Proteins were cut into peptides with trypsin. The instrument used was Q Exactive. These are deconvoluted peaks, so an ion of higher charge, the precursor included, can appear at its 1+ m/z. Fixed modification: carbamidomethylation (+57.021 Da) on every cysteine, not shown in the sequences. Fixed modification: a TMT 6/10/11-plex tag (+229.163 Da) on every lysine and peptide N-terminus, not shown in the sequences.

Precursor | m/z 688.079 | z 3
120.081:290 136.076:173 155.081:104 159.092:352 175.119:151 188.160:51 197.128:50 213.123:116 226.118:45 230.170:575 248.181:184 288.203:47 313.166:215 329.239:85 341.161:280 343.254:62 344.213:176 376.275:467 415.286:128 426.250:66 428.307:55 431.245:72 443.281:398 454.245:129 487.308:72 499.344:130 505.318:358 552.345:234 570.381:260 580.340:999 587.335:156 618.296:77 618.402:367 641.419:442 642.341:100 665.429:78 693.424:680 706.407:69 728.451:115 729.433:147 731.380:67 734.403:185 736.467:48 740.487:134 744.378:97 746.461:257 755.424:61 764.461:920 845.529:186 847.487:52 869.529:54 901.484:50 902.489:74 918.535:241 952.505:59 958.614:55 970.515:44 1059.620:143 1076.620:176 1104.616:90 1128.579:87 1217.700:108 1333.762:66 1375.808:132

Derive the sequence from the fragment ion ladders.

Precursor: m/z 688.079; charge: 3+; neutral mass: 2061.215 Da.

y-ion ladder, read starting at the C-terminus, from H2O plus a proton (19.018):
y1 376.275: +357.257 = K(+229.16)
y2 505.318: +129.043 = E
y3 618.402: +113.084 = L/I
y4 746.461: +128.059 = Q
y5 845.529: +99.068 = V
y6 958.614: +113.085 = L/I
Going from the last y ion to the whole peptide (MH+): 1103.61 = a stretch of undetermined residues

b-ion series, N-terminus onward, starting at 1.007 (a proton):
b1 344.213: +343.206 = N with the terminal +229.16
b2 443.281: +99.068 = V
b3 580.340: +137.059 = H
b4 693.424: +113.084 = L/I
b5 764.461: +71.037 = A
b7 918.535: +154.074 = a gap that could be G + P
b8 1104.616: +186.081 = W
b9 1217.700: +113.084 = L/I

Reading, N- to C-terminus: NVHLA[gap 154.074]WLVQLEK (unresolved stretches are given as masses). L stands for leucine or isoleucine, which have the same mass.

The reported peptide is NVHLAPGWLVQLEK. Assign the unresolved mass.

- PG: calculated 154.074, observed 154.074
The peptide's calculated mass is 2061.214 Da.

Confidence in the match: firm, 99%
Labelled peaks: 376.275 y1 | 505.318 y2 | 618.402 y3 | 746.461 y4 | 845.529 y5 | 958.614 y6 | 344.213 b1 | 443.281 b2 | 580.340 b3 | 693.424 b4 | 764.461 b5 | 918.535 b7 | 1104.616 b8 | 1217.700 b9 | 487.308 y2-H2O | 728.451 y4-H2O | 729.433 y4-NH3 | 415.286 a2 | 552.345 a3 | 665.429 a4 | 736.467 a5 | 1076.620 a8 | 155.081 int PG | 226.118 int APG | 341.161 int PGW | 454.245 int PGWL | 159.092 imm W | 230.170 cleaved tag